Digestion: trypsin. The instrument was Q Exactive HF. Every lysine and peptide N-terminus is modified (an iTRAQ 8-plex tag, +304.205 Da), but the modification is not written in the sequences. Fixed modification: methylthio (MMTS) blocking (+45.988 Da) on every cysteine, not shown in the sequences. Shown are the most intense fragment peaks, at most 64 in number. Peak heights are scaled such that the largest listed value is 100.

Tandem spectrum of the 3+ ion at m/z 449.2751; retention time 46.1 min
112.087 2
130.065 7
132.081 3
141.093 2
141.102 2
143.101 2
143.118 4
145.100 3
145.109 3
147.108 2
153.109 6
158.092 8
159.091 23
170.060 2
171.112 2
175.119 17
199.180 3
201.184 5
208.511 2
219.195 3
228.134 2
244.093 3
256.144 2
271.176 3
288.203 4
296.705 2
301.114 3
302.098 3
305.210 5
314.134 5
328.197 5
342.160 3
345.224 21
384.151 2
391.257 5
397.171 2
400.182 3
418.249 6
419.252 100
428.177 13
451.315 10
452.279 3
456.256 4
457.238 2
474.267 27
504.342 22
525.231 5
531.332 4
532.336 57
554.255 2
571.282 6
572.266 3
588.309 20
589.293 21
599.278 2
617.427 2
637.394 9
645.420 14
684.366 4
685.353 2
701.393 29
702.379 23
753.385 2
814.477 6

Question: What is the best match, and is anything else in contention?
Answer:
* NILLNEGIR [very strong, 99%]

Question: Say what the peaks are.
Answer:
112.087: imm(R-NH3)
143.118: internal-GI-CO
158.092: y1-NH3
171.112: internal-GI
175.119: y1
228.134: internal-LN
244.093: internal-NE
271.176: y2-NH3
288.203: y2
301.114: internal-NEG
305.210: intact tag
328.197: y3-NH3
345.224: y3
391.257: a1
419.252: b1
456.256: y4-H2O
457.238: y4-NH3
474.267: y4
504.342: a2
532.336: b2
571.282: y5-NH3
588.309: y5
617.427: a3
645.420: b3
684.366: y6-NH3
701.393: y6
814.477: y7

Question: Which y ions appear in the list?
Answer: y1, y2, y3, y4, y5, y6 and y7.